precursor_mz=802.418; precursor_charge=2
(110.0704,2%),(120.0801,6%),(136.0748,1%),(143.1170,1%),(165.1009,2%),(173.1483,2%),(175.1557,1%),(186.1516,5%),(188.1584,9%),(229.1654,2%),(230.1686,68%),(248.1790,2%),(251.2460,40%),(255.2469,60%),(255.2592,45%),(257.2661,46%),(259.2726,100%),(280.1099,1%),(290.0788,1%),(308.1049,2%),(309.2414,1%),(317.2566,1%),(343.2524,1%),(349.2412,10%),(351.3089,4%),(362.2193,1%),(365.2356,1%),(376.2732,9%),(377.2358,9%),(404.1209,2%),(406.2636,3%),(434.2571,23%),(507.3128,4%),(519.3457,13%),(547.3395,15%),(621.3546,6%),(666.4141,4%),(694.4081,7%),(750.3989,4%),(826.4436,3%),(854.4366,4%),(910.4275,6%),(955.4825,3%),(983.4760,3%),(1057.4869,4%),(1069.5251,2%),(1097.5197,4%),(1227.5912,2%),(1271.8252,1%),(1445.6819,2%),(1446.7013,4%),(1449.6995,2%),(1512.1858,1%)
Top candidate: [TMT6plex]-FGIFC[Carbamidomethyl]ENMK[TMT6plex] (0.99)
Modified residues: a TMT 6/10/11-plex tag on the N-terminus, carbamidomethylation on C5 and a TMT 6/10/11-plex tag on K9
Monoisotopic mass: 1602.8304 Da
Share of listed intensity explained: 39%
Cleavages seen: 8 of 8
Protein: Cathepsin F (MGAL_10B019007, A0A8B6GN74)
Position in protein: 353-361
Residues whose order the peaks leave open: none
Labelled peaks:
- 230.17: intact tag
- 434.26: b(2)
- 547.34: b(3)
- 519.35: a(3)
- 349.24: a(1)
- 377.24: b(1)
- 376.27: y(1)
- 694.41: b(4)
- 621.35: y(3)
- 120.08: immonium F
- 910.43: y(5)
- 507.31: y(2)
- 666.41: a(4)
- 1057.49: y(6)
- 854.44: b(5)
- 1097.52: b(7)
- 750.40: y(4)
- 826.44: a(5)
- 406.26: a(2)
- 955.48: a(6)
- 983.48: b(6)
- 404.12: int(C[Carbamidomethyl]EN)
- 1227.59: y(8)
- 1069.53: a(7)

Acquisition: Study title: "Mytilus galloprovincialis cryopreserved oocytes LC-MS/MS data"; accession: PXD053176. Sample species: Mytilus galloprovincialis. Sample conditions: material: oocytes; multiplexed conditions: seawater control, DMSO 1.5 M, ethylene glycol 1.5 M, each cryoprotectant with flash freezing or monitored slow freezing; fraction: 7. The protease used was trypsin. Instrument of acquisition: LTQ Orbitrap Elite.